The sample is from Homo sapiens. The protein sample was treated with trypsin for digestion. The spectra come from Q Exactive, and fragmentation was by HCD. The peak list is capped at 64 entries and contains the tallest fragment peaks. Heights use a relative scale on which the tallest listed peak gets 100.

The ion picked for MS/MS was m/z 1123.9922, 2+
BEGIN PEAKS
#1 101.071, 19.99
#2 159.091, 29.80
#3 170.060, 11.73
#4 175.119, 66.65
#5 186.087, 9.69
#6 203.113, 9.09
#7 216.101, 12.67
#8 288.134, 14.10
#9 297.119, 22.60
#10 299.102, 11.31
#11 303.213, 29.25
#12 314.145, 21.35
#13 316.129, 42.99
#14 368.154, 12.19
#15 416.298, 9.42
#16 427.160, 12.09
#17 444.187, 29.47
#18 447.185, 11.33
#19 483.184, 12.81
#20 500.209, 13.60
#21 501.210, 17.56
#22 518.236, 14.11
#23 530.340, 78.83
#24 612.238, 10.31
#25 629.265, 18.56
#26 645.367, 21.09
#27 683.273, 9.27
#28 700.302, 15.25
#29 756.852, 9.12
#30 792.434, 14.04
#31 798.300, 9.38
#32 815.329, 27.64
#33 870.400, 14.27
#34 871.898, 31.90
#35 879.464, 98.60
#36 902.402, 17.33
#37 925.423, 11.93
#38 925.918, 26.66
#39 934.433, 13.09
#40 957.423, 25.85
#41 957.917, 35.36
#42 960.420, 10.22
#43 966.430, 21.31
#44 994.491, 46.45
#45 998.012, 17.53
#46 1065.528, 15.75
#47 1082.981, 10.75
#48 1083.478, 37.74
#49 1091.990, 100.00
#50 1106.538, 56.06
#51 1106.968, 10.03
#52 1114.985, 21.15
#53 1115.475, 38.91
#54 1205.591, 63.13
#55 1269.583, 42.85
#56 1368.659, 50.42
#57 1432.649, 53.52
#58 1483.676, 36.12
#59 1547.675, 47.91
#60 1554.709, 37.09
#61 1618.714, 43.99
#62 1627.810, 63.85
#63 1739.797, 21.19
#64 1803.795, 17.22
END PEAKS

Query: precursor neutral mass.
A neutral mass of 2245.970 Da follows from (m/z − 1.00728) × 2.

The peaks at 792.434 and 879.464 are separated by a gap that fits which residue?
They sit 87.030 apart, and that matches serine (S) (residue mass 87.032).

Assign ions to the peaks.
175.119 is y1 +R, 303.213 is y2 +K, 416.298 is y3 +I, 530.340 is y4 +N, 645.367 is y5 +D, 792.434 is y6 +F, 879.464 is y7 +S, 994.491 is y8 +D, 1065.528 is y9 +A, 1269.583 is y11 +M(ox)G, 1432.649 is y12 +Y, 1547.675 is y13 +D, 1618.714 is y14 +A, 1803.795 is y16 +GQ, 902.402 is y16^2, 966.430 is y17^2 +Q, 316.129 is b2 +WE, 444.187 is b3 +Q, 501.210 is b4 +G, 629.265 is b5 +Q, 700.302 is b6 +A, 815.329 is b7 +D, 1205.591 is y11-CH4SO, 1368.659 is y12-CH4SO, 1483.676 is y13-CH4SO, 1554.709 is y14-CH4SO, 1739.797 is y16-CH4SO, 870.400 is y16-CH4SO^2, 934.433 is y17-CH4SO^2, 957.423 is y17-H2O^2, 957.917 is y17-NH3^2, 427.160 is b3-NH3, 612.238 is b5-NH3, 683.273 is b6-NH3, 798.300 is b7-NH3, 288.134 is a2, 1091.990 is precursor-CH4SO^2, 1114.985 is precursor-H2O^2, 1115.475 is precursor-NH3^2, 186.087 is QG internal, 314.145 is QGQ internal, 101.071 is imm Q, 159.091 is imm W

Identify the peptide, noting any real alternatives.
- WEQGQADYM(ox)GADSFDNIKR | 0.99

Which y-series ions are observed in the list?
y1, y2, y3, y4, y5, y6, y7, y8, y9, y11, y12, y13, y14, y16 and y17.

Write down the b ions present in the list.
b2, b3, b4, b5, b6 and b7.

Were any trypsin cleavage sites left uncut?
1 found, after K18.

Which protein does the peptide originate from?
Glycogenin-1 (GYG1, P46976), residues 325 to 343.